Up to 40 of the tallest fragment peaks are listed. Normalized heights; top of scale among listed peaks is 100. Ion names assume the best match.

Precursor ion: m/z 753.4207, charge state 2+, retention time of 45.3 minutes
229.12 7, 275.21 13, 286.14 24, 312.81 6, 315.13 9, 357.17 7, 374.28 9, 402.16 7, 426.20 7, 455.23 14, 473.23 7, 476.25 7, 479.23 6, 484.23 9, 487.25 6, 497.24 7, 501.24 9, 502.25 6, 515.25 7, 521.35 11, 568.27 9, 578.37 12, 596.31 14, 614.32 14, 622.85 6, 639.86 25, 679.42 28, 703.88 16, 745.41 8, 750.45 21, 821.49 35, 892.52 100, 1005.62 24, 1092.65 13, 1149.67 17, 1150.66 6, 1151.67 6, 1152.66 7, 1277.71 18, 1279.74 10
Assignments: 275.21 (y2 +KK); 374.28 (y3 +V); 521.35 (y4 +F); 578.37 (y5 +G); 679.42 (y6 +T); 750.45 (y7 +A); 821.49 (y8 +A); 892.52 (y9 +A); 1005.62 (y10 +I); 1092.65 (y11 +S); 1149.67 (y12 +G); 1277.71 (y14 +GA); 703.88 (y15^2 +E); 229.12 (b2 +VE); 286.14 (b3 +G); 357.17 (b4 +A); 501.24 (b6 +GS); 614.32 (b7 +I); 596.31 (b7-H2O); 473.23 (a6); 315.13 (internal EGAG)
Top hit: VEGAGSIAAATGFVKK
Confidence: 99%
Could also be: none close
Formula: C67H112N18O21 | Precursor mass error: +1.3 ppm | Source protein: Alpha-synuclein (SNCA, P37840) | Termini: one end was not made by the enzyme | Order not fixed by the main ion series: none

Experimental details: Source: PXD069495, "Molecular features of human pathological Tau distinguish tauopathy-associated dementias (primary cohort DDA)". The sample was obtained from Homo sapiens. The digestion used trypsin. The instrument used was timsTOF Pro.